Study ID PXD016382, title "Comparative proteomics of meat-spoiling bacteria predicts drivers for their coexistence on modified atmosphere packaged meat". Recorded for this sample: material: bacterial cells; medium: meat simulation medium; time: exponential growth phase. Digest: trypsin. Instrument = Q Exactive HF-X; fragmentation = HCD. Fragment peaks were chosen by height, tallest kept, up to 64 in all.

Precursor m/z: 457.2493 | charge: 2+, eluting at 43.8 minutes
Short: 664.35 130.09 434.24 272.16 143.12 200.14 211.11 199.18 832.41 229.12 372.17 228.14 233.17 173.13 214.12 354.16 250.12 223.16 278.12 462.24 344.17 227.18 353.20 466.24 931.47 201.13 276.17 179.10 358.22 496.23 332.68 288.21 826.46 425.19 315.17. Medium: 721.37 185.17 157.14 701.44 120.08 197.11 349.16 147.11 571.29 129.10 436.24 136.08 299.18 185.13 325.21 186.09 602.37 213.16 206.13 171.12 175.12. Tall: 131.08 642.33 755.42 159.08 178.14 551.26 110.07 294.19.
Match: SAIANYFK
Probability correct: 0.99
Molecular formula: C43H64N10O12
Monoisotopic mass: 912.4705 Da
Intensity explained: 55%
Backbone bonds with an ion: 6 of 7
Neutral mass: 912.484 Da
Order not shown by the fragments: N5-Y6
Peaks accounted for:
- 120.08: imm. F
- 129.10: y1-H2O
- 130.09: y1-NH3
- 131.08: a2
- 136.08: imm. Y
- 147.11: y1
- 157.14: int AI-CO
- 159.08: b2
- 185.13: int AI
- 186.09: int AN
- 250.12: int NY-CO
- 272.16: b3
- 276.17: y2-H2O
- 278.12: int NY
- 294.19: y2
- 299.18: int IAN
- 349.16: int ANY
- 425.19: int NYF
- 462.24: int IANY
- 496.23: int ANYF
- 571.29: y4
- 642.33: y5
- 755.42: y6
- 826.46: y7